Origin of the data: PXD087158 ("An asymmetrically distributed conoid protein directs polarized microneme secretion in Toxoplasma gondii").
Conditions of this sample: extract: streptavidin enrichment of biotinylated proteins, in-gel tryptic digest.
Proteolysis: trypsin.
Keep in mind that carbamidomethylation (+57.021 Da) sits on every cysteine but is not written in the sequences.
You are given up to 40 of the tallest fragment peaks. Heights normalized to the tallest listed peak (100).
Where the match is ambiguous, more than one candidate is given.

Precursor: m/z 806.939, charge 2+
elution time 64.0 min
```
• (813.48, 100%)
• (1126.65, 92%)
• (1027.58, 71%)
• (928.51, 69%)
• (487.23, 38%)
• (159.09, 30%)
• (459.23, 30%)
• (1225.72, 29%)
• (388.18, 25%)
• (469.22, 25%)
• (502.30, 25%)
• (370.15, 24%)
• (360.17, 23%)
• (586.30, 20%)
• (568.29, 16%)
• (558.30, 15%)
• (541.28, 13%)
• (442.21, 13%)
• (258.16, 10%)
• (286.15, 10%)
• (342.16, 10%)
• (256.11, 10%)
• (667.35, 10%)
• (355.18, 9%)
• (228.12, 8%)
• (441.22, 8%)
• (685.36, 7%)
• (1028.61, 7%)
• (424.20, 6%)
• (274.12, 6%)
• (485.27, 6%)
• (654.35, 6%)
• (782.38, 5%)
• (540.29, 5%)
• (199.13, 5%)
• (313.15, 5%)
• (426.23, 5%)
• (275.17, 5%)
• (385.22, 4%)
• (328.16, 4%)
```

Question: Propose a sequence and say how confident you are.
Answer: GGSWVVVDPTINLQK [99%]

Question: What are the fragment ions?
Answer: 159.09 -> imm. W | 256.11 -> internal-SW-H2O | 258.16 -> internal-WV-CO | 274.12 -> internal-SW | 275.17 -> y2 | 286.15 -> internal-WV | 370.15 -> b4-H2O | 385.22 -> internal-WVV | 426.23 -> internal-PTIN | 459.23 -> a5 | 469.22 -> b5-H2O | 487.23 -> b5 | 502.30 -> y4 | 558.30 -> a6 | 568.29 -> b6-H2O | 586.30 -> b6 | 667.35 -> b7-H2O | 782.38 -> b8-H2O | 813.48 -> y7 | 928.51 -> y8 | 1027.58 -> y9 | 1126.65 -> y10 | 1225.72 -> y11

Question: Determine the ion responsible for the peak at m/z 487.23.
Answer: The ion at m/z 487.23 is b5, corresponding to the first 5 residues (GGSWV), charge 1+.